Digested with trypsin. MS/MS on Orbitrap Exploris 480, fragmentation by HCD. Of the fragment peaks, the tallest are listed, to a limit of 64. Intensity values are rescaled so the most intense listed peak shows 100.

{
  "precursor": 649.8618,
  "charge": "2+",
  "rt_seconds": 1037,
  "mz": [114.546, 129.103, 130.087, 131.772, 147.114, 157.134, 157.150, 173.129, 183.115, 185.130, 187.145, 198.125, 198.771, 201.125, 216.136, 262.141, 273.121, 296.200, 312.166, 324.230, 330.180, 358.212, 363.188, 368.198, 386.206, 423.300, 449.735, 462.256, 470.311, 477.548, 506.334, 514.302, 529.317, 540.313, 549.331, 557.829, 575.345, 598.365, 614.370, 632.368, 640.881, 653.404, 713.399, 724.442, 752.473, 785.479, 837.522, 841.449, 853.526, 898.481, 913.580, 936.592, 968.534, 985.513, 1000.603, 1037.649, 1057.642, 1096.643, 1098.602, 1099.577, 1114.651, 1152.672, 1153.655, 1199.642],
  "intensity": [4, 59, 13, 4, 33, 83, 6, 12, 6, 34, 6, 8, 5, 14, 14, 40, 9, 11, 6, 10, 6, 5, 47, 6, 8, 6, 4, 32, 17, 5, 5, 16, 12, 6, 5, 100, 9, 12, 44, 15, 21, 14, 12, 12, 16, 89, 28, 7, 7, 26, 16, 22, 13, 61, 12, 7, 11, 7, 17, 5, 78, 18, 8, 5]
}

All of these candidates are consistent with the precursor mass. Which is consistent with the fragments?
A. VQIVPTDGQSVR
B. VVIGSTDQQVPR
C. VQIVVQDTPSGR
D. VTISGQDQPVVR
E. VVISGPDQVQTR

D
For the b and y ions, the match counts are 1 for A, 1 for B, 1 for C, 9 for D and 1 for E.

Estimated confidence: 99%
Assigned peaks:
mz,ion
470.311,y4
598.365,y5
713.399,y6
841.449,y7
898.481,y8
985.513,y9
1098.602,y10
1199.642,y11
201.125,b2
183.115,b2-H2O
296.200,b3-H2O
173.129,a2
Looks chimeric with: ALGGSKPLIVTDK, charge 2, m/z 649.89; its peaks: y1 147.114, b2 185.130, y2 262.141, y3 363.188, b5 386.206, y4 462.256, b6 514.302, y5 575.345, b8 724.442, y7 785.479, b9 837.522, y8 913.580, b10 936.592, y9 1000.603, y11 1114.651, b12 1152.672